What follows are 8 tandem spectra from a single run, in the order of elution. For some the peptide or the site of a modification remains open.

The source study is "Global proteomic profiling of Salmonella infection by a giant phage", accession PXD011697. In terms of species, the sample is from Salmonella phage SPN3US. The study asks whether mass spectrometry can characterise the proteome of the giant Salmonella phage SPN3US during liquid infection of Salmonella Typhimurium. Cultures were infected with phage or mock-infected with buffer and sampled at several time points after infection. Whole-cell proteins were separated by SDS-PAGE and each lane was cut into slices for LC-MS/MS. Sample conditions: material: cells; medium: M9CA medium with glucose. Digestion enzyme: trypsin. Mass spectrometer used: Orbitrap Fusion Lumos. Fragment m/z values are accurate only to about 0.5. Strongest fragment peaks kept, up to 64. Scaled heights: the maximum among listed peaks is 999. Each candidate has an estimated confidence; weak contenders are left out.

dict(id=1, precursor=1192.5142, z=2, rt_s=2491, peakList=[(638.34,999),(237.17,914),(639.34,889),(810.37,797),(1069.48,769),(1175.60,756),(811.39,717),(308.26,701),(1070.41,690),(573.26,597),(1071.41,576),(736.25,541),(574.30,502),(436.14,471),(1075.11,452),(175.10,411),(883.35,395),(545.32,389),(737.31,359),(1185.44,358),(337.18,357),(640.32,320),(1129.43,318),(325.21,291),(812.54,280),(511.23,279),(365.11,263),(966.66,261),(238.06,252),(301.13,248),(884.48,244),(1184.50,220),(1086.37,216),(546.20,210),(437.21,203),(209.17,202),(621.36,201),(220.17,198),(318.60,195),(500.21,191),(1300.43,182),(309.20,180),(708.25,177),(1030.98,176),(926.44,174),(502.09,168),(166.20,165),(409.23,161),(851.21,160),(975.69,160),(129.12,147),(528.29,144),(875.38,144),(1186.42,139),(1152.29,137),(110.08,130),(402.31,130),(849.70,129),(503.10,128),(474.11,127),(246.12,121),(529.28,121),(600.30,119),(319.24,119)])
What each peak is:
| m/z | ion |
|---|---|
| 175.10 | y1 +R |
| 246.12 | y2 +A |
| 409.23 | y3 +Y |
| 638.34 | y5 +KT |
| 810.37 | y7 +GD |
| 1069.48 | y10 +GSD |
| 1184.50 | y11 +N[Deamidated] |
| 237.17 | b2 +VH |
| 308.26 | b3 +A |
| 436.14 | b4 +Q |
| 573.26 | b5 +H |
| 736.25 | b6 +Y |
| 883.35 | b7 +F |
| 621.36 | y5-NH3 |
| 209.17 | a2 |
| 545.32 | a5 |
| 708.25 | a6 or y13^2 |
| 110.08 | imm(H) |
| 884.48 | b7 isotope |
Rank 1: VHAQHYFSDDN[Deamidated]GSDGDKTYAR, probability 90%

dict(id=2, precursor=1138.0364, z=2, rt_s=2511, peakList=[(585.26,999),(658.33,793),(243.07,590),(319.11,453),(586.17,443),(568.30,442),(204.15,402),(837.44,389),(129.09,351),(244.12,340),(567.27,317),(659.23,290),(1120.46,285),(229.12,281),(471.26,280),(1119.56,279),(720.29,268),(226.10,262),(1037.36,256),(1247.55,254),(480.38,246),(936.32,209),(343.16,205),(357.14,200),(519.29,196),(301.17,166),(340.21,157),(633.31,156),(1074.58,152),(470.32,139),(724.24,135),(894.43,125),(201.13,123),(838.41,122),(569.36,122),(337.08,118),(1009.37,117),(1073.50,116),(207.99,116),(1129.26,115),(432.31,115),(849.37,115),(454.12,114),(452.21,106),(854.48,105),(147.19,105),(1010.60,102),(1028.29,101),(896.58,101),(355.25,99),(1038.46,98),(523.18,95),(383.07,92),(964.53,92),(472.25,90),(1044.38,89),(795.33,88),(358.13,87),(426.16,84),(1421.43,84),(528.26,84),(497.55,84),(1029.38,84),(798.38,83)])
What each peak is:
| m/z | ion |
|---|---|
| 147.19 | y1 +K |
| 204.15 | y2 +G |
| 319.11 | y3 +D |
| 432.31 | y4 +I |
| 519.29 | y5 +S |
| 633.31 | y6 +N |
| 720.29 | y7 +S |
| 849.37 | y8 +E |
| 936.32 | y9 +S |
| 1037.36 | y10 +T |
| 1247.55 | y12 +PI |
| 229.12 | b2 +VE |
| 343.16 | b3 +N |
| 471.26 | b4 +K |
| 585.26 | b5 +N |
| 854.48 | b8 +PGN[Deamidated] |
| 1028.29 | b10 +SS |
| 129.09 | y1-H2O |
| 301.17 | y3-H2O |
| 454.12 | b4-NH3 |
| 567.27 | b5-H2O |
| 568.30 | b5-NH3 |
| 201.13 | a2 |
| 1129.26 | precursor-H2O^2 |
| 472.25 | b4 isotope |
| 569.36 | b5-NH3 isotope |
| 586.17 | b5 isotope |
| 1029.38 | b10 isotope |
| 1038.46 | y10 isotope |
Rank 1: VENKNPGN[Deamidated]SSPITSESNSIDGK, probability 60%; else VENKN[Deamidated]PGNSSPITSESNSIDGK, probability 30%; else VEN[Deamidated]KNPGNSSPITSESNSIDGK, probability 5%

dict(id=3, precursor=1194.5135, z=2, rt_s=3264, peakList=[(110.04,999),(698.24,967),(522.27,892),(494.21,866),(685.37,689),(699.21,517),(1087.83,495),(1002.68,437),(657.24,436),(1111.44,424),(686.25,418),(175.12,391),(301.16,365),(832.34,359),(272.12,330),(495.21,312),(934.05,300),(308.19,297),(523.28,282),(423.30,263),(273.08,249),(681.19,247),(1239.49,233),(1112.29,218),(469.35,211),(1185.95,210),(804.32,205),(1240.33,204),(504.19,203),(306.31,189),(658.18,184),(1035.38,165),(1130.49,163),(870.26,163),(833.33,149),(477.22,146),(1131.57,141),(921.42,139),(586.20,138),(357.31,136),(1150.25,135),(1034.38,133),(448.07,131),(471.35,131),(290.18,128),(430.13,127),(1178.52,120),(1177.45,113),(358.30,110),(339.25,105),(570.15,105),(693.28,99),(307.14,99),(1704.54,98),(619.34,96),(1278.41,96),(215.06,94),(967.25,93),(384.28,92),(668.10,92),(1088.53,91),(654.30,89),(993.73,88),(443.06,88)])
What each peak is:
| m/z | ion |
|---|---|
| 175.12 | y1 +R |
| 306.31 | y2 +M |
| 469.35 | y3 +Y |
| 570.15 | y4 +T |
| 698.24 | y5 +Q |
| 870.26 | y7 +GD |
| 967.25 | y8 +D[Dehydrated] |
| 1111.44 | y10 +GS |
| 1239.49 | y11 +K |
| 934.05 | y16^2 |
| 1002.68 | y17^2 +H |
| 1087.83 | y19^2 +GL |
| 215.06 | b2 +VD |
| 272.12 | b3 +G |
| 522.27 | b5 +LH |
| 685.37 | b6 +Y |
| 832.34 | b7 +F |
| 1034.38 | b9 +SD |
| 504.19 | b5-H2O |
| 494.21 | a5 |
| 657.24 | a6 |
| 804.32 | a7 |
| 110.04 | imm(H) |
| 523.28 | b5 isotope |
| 699.21 | y5 isotope |
| 833.33 | b7 isotope |
| 1112.29 | y10 isotope |
| 1240.33 | y11 isotope |
Rank 1: VDGLHYFSDDKGSD[Dehydrated]GDQTYMR, probability 70%; else VDGLHYFSDDKGS[Dehydrated]DGDQTYMR, probability 10%; else VDGLHYFSDD[Dehydrated]KGSDGDQTYMR, probability 5%; else anything else, probability 15%

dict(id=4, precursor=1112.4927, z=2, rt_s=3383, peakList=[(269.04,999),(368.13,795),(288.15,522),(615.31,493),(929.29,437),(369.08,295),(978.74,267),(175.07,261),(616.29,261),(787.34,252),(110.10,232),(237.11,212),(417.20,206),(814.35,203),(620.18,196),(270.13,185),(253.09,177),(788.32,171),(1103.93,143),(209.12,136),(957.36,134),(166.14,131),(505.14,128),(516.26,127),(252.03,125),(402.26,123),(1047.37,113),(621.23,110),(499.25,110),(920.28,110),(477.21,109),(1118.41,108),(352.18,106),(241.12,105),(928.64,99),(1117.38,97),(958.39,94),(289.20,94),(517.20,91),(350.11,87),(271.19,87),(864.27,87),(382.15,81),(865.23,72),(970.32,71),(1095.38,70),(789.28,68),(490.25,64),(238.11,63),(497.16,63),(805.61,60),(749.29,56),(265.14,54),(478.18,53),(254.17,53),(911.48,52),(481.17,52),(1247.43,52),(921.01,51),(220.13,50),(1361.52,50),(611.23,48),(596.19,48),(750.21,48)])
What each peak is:
| m/z | ion |
|---|---|
| 175.07 | y1 +R |
| 288.15 | y2 +I |
| 417.20 | y3 +E |
| 516.26 | y4 +V |
| 615.31 | y5 +V |
| 787.34 | y7 +GD |
| 957.36 | y9 +GI |
| 1117.38 | y10 +C[Carbamidomethyl] |
| 1361.52 | y12 +N[Deamidated]E |
| 929.29 | y16^2 |
| 1047.37 | y18^2 +HV |
| 269.04 | b2 +MH |
| 368.13 | b3 +V |
| 505.14 | b4 +H |
| 620.18 | b5 +D |
| 749.29 | b6 +E |
| 499.25 | y4-NH3 |
| 252.03 | b2-NH3 |
| 350.11 | b3-H2O |
| 241.12 | a2 |
| 477.21 | a4 |
| 110.10 | imm(H) |
| 616.29 | y5 isotope |
| 958.39 | y9 isotope |
Rank 1: MHVHDENN[Deamidated]EC[Carbamidomethyl]GIGDVVEIR, probability 45%; else MHVHDEN[Deamidated]NEC[Carbamidomethyl]GIGDVVEIR, probability 35%; else anything else, probability 20%

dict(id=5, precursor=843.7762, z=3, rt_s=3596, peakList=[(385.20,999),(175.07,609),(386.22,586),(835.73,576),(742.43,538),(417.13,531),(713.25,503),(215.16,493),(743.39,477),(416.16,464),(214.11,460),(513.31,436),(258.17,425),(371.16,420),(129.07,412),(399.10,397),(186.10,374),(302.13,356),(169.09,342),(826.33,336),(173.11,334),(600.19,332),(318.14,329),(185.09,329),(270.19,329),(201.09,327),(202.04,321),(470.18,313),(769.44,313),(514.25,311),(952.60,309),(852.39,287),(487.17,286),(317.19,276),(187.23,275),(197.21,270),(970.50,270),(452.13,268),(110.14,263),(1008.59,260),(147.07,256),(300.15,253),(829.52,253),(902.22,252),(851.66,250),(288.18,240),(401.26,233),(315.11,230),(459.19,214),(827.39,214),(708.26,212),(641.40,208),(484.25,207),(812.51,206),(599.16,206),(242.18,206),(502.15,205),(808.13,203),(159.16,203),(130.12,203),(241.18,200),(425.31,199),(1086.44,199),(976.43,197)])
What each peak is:
| m/z | ion |
|---|---|
| 175.07 | y1 +R |
| 288.18 | y2 +L |
| 385.20 | y3 +P |
| 513.31 | y4 +K |
| 641.40 | y5 +Q |
| 742.43 | y6 +T |
| 970.50 | y8 +Q[Deamidated]V |
| 708.26 | y12^2 |
| 808.13 | y14^2 +TV |
| 851.66 | y15^2 +S |
| 214.11 | b2 +VN |
| 416.16 | b4 +SD |
| 270.19 | y2-H2O |
| 399.10 | b4-NH3 |
| 186.10 | a2 |
| 487.17 | a5 |
Rank 1: VNSDVLTVSTVNSQDQ[Deamidated]VTQKPLR, probability 55%; else VNSDVLTVSTVN[Deamidated]SQDQVTQKPLR, probability 10%; else VNSDVLTVSTVNSQ[Deamidated]DQVTQKPLR, probability 10%; else VN[Deamidated]SDVLTVSTVNSQDQVTQKPLR, probability 10%

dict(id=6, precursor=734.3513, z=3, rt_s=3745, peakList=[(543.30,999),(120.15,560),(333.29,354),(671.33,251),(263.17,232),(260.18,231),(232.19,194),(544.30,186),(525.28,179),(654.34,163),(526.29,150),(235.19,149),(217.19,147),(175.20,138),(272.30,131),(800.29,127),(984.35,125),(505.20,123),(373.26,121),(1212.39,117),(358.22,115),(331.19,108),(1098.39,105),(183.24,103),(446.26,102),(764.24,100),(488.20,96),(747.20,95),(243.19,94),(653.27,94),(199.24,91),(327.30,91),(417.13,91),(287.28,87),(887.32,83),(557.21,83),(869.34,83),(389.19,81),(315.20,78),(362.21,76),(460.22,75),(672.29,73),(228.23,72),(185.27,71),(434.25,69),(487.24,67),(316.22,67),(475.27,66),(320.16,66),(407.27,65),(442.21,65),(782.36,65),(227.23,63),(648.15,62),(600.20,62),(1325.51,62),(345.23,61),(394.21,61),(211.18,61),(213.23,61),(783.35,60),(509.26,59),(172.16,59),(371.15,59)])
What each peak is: none made
Rank 1: unidentified

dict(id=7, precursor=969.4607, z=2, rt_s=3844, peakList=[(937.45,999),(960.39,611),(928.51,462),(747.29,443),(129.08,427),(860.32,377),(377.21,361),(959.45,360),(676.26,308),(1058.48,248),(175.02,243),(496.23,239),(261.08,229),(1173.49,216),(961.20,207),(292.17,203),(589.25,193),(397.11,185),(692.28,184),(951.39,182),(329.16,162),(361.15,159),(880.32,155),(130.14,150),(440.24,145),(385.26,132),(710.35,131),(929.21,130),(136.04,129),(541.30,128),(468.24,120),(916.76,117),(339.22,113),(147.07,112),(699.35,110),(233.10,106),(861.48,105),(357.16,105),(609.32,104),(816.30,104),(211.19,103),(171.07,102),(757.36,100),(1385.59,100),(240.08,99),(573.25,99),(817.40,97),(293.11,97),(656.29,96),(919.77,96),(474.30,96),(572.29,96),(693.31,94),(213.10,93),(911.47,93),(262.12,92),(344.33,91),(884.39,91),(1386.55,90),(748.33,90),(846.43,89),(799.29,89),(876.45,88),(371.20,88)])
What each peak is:
| m/z | ion |
|---|---|
| 175.02 | y1 +R |
| 377.21 | y3 +AM |
| 589.25 | y5 +PD |
| 676.26 | y6 +S |
| 747.29 | y7 +A |
| 860.32 | y8 +I |
| 959.45 | y9 +V |
| 1058.48 | y10 +V |
| 884.39 | y16^2 |
| 171.07 | b1 +[Acetyl]-K |
| 357.16 | b3 +GE |
| 880.32 | b7 |
| 329.16 | a3 |
| 951.39 | a8 |
| 1173.49 | y11 or b10-H2O |
| 960.39 | precursor-H2O^2 |
| 861.48 | y8 isotope |
Rank 1: [Acetyl]-KGEM[Oxidation]NFDVVIASPDAMR, probability 75%; else anything else, probability 25%

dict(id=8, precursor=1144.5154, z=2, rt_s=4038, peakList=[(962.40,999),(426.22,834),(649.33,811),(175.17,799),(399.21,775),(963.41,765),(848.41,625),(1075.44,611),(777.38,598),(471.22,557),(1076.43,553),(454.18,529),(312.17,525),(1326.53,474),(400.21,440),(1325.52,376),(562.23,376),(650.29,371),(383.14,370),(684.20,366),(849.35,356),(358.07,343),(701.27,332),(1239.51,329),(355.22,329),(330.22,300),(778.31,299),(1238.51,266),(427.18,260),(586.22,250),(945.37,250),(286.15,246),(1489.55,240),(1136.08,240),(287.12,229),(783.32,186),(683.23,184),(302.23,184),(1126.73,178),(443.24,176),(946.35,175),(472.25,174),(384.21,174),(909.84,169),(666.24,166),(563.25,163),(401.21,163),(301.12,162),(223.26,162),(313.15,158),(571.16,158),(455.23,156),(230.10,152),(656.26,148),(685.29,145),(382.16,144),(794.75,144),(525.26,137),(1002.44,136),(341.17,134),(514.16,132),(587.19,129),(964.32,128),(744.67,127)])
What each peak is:
| m/z | ion |
|---|---|
| 175.17 | y1 +R |
| 312.17 | y2 +H |
| 399.21 | y3 +S |
| 562.23 | y4 +Y |
| 649.33 | y5 +S |
| 777.38 | y6 +Q |
| 848.41 | y7 +A |
| 962.40 | y8 +N |
| 1075.44 | y9 +L |
| 1238.51 | y10 +Y |
| 1325.52 | y11 +S |
| 1002.44 | y17^2 |
| 286.15 | b3 +LGD |
| 401.21 | b4 +N[Deamidated] |
| 586.22 | b6 +AN |
| 701.27 | b7 +D |
| 1326.53 | b12 |
| 382.16 | y3-NH3 |
| 383.14 | b4-H2O |
| 454.18 | b5-H2O |
| 683.23 | b7-H2O |
| 684.20 | b7-NH3 |
| 783.32 | b8-NH3 |
| 945.37 | b9-H2O or y8-NH3 |
| 563.25 | y4 isotope |
| 587.19 | b6 isotope |
| 650.29 | y5 isotope |
| 685.29 | b7-NH3 isotope |
| 778.31 | y6 isotope |
| 849.35 | y7 isotope |
Rank 1: LGDN[Deamidated]ANDVYSYLNAQSYSHR, probability 60%; else LGDNAN[Deamidated]DVYSYLNAQSYSHR, probability 30%